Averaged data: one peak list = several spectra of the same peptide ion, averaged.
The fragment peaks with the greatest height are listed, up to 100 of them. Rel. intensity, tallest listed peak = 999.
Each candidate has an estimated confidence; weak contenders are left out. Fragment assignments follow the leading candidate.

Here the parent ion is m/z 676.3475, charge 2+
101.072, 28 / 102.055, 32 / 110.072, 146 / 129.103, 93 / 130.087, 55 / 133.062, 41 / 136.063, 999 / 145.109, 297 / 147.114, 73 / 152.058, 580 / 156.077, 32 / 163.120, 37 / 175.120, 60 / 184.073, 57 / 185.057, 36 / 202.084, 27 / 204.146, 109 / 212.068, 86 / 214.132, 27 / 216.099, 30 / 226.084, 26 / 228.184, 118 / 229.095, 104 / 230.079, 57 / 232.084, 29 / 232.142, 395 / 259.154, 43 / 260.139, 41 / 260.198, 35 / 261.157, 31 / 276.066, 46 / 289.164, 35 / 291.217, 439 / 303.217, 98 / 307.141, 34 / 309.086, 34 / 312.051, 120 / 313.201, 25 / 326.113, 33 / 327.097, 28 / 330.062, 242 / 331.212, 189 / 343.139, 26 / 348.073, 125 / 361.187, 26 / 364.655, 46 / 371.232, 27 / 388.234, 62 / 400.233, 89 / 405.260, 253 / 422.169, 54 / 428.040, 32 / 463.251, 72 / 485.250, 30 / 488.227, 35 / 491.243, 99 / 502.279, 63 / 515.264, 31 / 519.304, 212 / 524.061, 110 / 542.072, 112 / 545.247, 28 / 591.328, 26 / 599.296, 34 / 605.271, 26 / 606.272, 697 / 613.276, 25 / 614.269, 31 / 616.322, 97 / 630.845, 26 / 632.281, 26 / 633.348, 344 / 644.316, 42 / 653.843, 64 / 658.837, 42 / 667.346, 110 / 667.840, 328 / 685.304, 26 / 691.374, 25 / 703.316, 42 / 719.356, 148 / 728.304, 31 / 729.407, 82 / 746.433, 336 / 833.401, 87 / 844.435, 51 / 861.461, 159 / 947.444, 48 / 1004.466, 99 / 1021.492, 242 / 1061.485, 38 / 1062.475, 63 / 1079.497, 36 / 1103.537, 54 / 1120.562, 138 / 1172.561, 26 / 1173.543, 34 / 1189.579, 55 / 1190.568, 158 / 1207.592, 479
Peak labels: 291.22: y1 +K(itraq4), 405.26: y2 +N, 519.30: y3 +N, 633.35: y4 +N, 746.43: y5 +I, 861.46: y6 +D, 1021.49: y7 +C(cam), 1120.56: y8 +V, 232.14: b1 +(itraq4)-S, 331.21: b2 +V, 491.24: b3 +C(cam), 606.27: b4 +D, 719.36: b5 +I, 833.40: b6 +N, 947.44: b7 +N, 1061.49: b8 +N, 388.23: y2-NH3, 502.28: y3-NH3, 616.32: y4-NH3, 729.41: y5-NH3, 844.44: y6-NH3, 1004.47: y7-NH3, 1103.54: y8-NH3, 313.20: b2-H2O, 204.15: a1, 303.22: a2, 463.25: a3, 667.35: precursor-H2O 2+, 667.84: precursor-NH3 2+, 229.10: int. NN, 276.07: int. C(cam)D, 343.14: int. NNN, 488.23: int. VC(cam)DI, 145.11: cleaved tag
Proposed peptides:
#1 (itraq4)-SVC(cam)DINNNK(itraq4), almost certain, 99%
Modifications: an iTRAQ 4-plex tag on the N-terminus, carbamidomethylation on C3 and an iTRAQ 4-plex tag on K9; Chemical formula: C49[13C]6H94N16[15N]2O19S; Share of listed intensity explained: 51%; Bond coverage: 8 of 8; Order taken from the database: none

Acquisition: Taxon: Plasmodium falciparum. Note that fragmentation was by HCD.